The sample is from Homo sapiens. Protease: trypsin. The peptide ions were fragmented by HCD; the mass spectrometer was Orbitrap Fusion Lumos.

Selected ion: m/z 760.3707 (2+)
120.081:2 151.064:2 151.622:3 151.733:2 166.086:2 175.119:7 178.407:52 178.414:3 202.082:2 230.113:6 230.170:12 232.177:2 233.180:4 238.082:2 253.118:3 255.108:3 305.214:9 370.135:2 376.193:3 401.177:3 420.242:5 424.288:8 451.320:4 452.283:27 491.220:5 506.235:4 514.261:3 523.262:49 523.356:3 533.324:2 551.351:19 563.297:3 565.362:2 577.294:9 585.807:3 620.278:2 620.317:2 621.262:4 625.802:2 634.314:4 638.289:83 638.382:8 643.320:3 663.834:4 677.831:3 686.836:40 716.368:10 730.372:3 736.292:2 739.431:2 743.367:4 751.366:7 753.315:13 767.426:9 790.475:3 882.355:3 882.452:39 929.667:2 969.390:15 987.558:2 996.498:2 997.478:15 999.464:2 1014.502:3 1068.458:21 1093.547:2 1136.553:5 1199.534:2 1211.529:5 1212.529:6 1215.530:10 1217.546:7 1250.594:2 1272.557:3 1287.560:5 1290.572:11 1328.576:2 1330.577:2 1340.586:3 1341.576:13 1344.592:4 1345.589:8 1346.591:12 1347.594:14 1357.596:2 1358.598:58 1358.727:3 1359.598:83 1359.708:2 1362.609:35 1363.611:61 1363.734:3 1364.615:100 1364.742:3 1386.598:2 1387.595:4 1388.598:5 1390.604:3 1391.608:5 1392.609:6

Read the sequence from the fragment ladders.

The precursor is at m/z 760.3707, its charge is 2+, and its neutral mass is 1518.727 Da.

y ladder (C-terminus first), start = water + proton (19.018):
y1 166.086: +147.068 = F
y2 253.118: +87.032 = S
y4 523.262: +270.144 = possibly N + R (order not shown)
y5 638.289: +115.027 = D
y6 753.315: +115.026 = D
y7 882.355: +129.040 = E
y8 969.390: +87.035 = S
y9 1068.458: +99.068 = V
Last y -> MH+ (whole peptide): 451.28 = F with the terminal +304.21

The b series is read from the N-terminus and starts from a proton (1.007):
b1 452.283: +451.276 = F with the terminal +304.21
b2 551.351: +99.068 = V
b3 638.382: +87.031 = S
b4 767.426: +129.044 = E
b5 882.452: +115.026 = D
b6 997.478: +115.026 = D

What the steps support is (+304.21)-FVSEDD<270.144>SF; they leave the rest open.

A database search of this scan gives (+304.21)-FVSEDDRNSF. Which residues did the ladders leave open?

Gap 270.144 -> RN (270.144)
Calculated mass 1518.728 Da; observed 1518.727 Da.

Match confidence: 0.99
Interpreted peaks: y1+ 166.086; y2+ 253.118; y4+ 523.262; y5+ 638.289; y6+ 753.315; y7+ 882.355; y8+ 969.390; y9+ 1068.458; b1+ 452.283; b2+ 551.351; b3+ 638.382; b4+ 767.426; b5+ 882.452; b6+ 997.478; b7++ 577.294; b8++ 634.314; b9++ 677.831; y4-NH3+ 506.235; y5-H2O+ 620.278; y5-NH3+ 621.262; y6-NH3+ 736.292; b7-NH3+ 1136.553; b8-NH3+ 1250.594; b8-NH3++ 625.802; a1+ 424.288; a2+ 523.356; a4+ 739.431; precursor-H2O++ 751.366; Imm-F 120.081; tag ion 305.214